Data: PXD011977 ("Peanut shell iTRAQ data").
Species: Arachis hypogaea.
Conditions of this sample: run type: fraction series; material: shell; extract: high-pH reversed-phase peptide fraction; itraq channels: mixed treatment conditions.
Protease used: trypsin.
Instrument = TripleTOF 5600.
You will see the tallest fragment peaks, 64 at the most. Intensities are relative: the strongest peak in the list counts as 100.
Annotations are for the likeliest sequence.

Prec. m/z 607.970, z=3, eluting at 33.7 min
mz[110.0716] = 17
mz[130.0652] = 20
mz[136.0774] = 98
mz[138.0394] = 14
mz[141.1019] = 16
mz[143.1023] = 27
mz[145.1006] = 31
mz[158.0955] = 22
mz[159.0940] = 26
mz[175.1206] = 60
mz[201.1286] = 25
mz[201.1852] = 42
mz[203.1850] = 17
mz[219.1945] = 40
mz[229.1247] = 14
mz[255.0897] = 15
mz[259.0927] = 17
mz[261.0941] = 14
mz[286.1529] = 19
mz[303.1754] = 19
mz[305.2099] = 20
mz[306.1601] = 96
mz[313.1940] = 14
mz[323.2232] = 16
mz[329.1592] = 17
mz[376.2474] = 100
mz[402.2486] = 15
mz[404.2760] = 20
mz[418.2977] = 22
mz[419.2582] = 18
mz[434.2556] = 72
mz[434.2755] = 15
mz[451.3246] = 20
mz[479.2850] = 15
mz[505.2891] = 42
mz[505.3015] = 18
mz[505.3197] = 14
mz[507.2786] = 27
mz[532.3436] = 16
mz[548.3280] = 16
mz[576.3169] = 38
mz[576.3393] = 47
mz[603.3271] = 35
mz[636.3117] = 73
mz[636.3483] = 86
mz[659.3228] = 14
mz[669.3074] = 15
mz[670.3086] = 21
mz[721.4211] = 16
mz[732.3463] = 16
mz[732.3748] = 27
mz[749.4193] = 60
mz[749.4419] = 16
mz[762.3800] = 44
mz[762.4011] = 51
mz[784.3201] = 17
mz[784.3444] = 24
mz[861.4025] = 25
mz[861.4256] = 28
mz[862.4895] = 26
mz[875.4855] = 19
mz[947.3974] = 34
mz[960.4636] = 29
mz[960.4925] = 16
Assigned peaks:
175.1206  y1 +R
306.1601  y2 +M
669.3074  y5 +TFD
784.3201  y6 +D
947.3974  y7 +Y
434.2556  b1 +[+304.2054]-E
505.2891  b2 +A
576.3393  b3 +A
762.4011  b5 +AD
875.4855  b6 +L
158.0955  y1-NH3
548.3280  a3
136.0774  imm(Y)
Best hit: [+304.2054]-EAAADLYDTFDMR - 0.99
PTMs: an iTRAQ 8-plex tag on the N-terminus
Monoisotopic mass: 1820.8558 Da
Intensity explained: 31%